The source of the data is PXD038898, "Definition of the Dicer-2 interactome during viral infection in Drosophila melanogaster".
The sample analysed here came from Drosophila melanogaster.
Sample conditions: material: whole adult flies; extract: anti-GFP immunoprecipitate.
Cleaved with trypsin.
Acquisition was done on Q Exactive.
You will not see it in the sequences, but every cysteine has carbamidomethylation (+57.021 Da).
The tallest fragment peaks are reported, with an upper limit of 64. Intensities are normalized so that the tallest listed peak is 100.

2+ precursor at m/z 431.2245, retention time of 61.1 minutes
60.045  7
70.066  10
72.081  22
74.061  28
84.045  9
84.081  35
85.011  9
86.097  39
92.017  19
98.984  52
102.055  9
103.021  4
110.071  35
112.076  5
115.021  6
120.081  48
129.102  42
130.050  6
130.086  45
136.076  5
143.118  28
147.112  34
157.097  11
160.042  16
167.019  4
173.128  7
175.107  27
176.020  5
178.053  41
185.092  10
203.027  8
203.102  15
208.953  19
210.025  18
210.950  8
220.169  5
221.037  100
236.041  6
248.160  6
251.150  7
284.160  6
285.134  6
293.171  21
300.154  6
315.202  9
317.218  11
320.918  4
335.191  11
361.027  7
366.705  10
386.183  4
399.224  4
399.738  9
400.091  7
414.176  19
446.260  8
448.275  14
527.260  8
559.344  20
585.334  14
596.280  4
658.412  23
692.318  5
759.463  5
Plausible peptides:
#1 [Acetyl]-SFHLSTK (90%)
Mods: acetylation on the N-terminus
Formula: C39H60N10O12
Calculated monoisotopic mass: 860.4392 Da
Bond coverage: 6 of 6
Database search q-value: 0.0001
Protein: Mediator of RNA polymerase II transcription subunit 4 (MED4, Q9VS38)
Protein positions: 2-8
Fragment annotation: 147.112 = y1, 248.160 = y2, 335.191 = y3, 448.275 = y4, 585.334 = y5, 293.171 = y5^2+, 366.705 = y6^2+, 130.050 = b1, 414.176 = b3, 527.260 = b4, 129.102 = y1-18, 130.086 = y1-17, 596.280 = b5-18, 102.055 = a1, 386.183 = a3, 60.045 = S immonium, 74.061 = T immonium, 84.081 = K-17 immonium, 86.097 = L/I immonium, 110.071 = H immonium, 120.081 = F immonium